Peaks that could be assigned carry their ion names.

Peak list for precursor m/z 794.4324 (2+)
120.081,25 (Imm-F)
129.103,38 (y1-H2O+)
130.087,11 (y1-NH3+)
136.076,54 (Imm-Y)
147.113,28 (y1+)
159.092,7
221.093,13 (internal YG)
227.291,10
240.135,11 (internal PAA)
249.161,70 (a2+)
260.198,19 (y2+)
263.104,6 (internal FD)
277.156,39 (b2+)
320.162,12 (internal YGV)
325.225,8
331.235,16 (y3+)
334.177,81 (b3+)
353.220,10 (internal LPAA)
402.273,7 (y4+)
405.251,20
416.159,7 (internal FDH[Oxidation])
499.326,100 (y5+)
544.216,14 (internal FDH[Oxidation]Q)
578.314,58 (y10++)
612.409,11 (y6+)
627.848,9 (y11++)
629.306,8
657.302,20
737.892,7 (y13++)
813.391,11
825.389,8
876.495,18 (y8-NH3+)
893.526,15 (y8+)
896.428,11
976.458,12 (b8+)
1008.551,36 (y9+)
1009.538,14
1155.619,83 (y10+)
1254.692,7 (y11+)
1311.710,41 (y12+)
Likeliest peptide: IYGVFDH[Oxidation]QLPAALK [75%]
Neutral mass: 1586.850 Da

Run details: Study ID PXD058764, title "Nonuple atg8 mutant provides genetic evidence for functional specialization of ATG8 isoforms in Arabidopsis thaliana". Source species: Arabidopsis thaliana. Conditions of this sample: strain: Col-0; material: seedlings, 7-day-old; extract: streptavidin pull-down of biotinylated proteins, on-bead trypsin digest. The protease here was trypsin. The measurements used Orbitrap Exploris 480 as the mass spectrometer and HCD for fragmentation.